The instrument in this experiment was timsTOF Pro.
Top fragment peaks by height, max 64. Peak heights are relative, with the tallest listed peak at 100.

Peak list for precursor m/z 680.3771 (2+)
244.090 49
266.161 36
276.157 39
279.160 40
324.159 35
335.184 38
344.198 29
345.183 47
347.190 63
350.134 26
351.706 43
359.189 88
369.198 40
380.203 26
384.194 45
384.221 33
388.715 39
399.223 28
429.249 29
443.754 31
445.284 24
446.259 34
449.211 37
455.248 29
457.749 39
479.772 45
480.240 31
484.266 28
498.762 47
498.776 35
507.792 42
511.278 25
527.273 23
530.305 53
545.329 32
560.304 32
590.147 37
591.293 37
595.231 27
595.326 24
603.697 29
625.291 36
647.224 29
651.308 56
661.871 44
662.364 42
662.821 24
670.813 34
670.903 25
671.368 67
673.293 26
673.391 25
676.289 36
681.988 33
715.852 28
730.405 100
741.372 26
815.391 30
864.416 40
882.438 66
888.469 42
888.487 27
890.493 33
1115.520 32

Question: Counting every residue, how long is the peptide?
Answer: Number of residues: 13.

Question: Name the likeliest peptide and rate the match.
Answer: KTELGTGQVVAEK
Confidence: 0.99
Other possibilities: none

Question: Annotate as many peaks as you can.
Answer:
ion	m/z
y2+	276.157
b7-H2O++	335.184
y3+	347.190
b3+	359.189
internal GQVV	384.221
internal VVAE	399.223
y4+	446.259
b4-NH3+	455.248
b9++	457.749
b10-NH3++	498.776
b5-H2O+	511.278
y5+	545.329
precursor-H2O++	671.368
y6+	673.391
y7+	730.405
y9+	888.487

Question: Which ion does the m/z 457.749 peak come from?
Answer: Ion b9++ is the peak at m/z 457.749: the first 9 residues (KTELGTGQV), charge 2+.

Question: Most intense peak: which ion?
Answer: The ion y7+ accounts for m/z 730.405: the last 7 residues (GQVVAEK), charge 1+.